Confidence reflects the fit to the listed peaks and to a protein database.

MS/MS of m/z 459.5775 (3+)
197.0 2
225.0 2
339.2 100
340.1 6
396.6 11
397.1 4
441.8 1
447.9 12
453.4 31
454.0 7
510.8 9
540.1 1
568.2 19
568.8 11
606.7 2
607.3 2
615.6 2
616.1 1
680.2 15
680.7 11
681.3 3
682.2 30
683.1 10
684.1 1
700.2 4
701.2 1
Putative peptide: QIDDIDVRFQK, 0.99
Matched intensity: 59%
Bonds covered: 4 of 10
Species: Homo sapiens
Observed mass: 1375.711 Da
Residues the ladder does not order: Q1-D3, V7-K11
Fragment assignments: {"y5(2+)": 339.2, "y6(2+)": 396.6, "y7(2+)": 453.4, "y8(2+)": 510.8, "b6": 700.2, "y9(2+) or b5-17": 568.2, "b6 iso1": 701.2}

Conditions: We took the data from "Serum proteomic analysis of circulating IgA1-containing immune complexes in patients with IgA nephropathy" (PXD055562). The biological material was derived from Homo sapiens. enzyme=trypsin. What were the spectra measured on? LTQ Orbitrap Velos. Low-resolution MS/MS; allow 0.5 m/z on fragment masses.